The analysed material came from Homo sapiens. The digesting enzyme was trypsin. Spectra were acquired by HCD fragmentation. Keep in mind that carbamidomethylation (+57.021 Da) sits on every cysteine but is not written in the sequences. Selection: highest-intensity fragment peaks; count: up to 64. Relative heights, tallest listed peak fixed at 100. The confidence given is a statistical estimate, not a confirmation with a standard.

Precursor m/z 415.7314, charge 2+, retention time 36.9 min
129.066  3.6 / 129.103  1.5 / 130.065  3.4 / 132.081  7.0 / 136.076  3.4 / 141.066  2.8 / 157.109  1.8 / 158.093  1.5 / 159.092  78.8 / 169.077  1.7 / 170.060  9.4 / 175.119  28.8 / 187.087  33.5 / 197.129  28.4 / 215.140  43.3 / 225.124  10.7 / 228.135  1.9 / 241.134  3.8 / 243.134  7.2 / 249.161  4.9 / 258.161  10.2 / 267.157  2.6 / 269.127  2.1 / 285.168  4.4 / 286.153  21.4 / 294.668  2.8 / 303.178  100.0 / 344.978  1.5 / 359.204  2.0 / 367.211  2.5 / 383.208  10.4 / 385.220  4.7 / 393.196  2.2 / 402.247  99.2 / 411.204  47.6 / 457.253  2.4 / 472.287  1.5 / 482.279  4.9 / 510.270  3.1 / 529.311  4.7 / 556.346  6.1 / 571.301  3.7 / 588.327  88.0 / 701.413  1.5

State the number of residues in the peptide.
Length: 6 residues.

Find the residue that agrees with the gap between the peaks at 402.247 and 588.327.
The residue matching the gap of 186.080 is tryptophan (W), residue mass 186.079.

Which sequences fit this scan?
#1 ELWVQR - secure

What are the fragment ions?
{"157.11": "y1-H2O", "158.09": "y1-NH3", "159.09": "immonium W", "175.12": "y1", "215.14": "a2", "225.12": "b2-H2O", "228.14": "internal-VQ", "243.13": "b2", "285.17": "y2-H2O", "286.15": "y2-NH3", "294.67": "y4^2", "303.18": "y2", "385.22": "y3-NH3", "402.25": "y3", "411.20": "b3-H2O", "510.27": "b4-H2O", "571.30": "y4-NH3", "588.33": "y4", "701.41": "y5"}